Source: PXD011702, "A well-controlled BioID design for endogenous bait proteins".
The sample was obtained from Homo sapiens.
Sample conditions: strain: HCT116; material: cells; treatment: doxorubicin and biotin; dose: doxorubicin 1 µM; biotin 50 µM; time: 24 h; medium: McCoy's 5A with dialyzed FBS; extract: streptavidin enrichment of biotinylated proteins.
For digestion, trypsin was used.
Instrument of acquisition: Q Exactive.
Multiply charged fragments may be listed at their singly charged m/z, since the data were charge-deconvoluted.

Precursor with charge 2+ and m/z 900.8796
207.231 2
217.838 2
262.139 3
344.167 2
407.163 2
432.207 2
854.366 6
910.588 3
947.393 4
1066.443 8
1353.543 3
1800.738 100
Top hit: [-17.0265]-QREEQAEPDGTEDADK [high, 90%]
PTMs: cyclisation to pyroglutamate on the N-terminus | Chemical formula: C71H109N21O34 | Calculated monoisotopic mass: 1799.7446 Da | Mass error: +0.0 ppm | Backbone bonds with an ion: 4 of 15 | Protein's organism: Homo sapiens | Precursor neutral mass: 1799.745 Da
What each peak is: y2 262.139; b7 854.366; y9 947.393; b9 1066.443; b12 1353.543; precursor 1800.738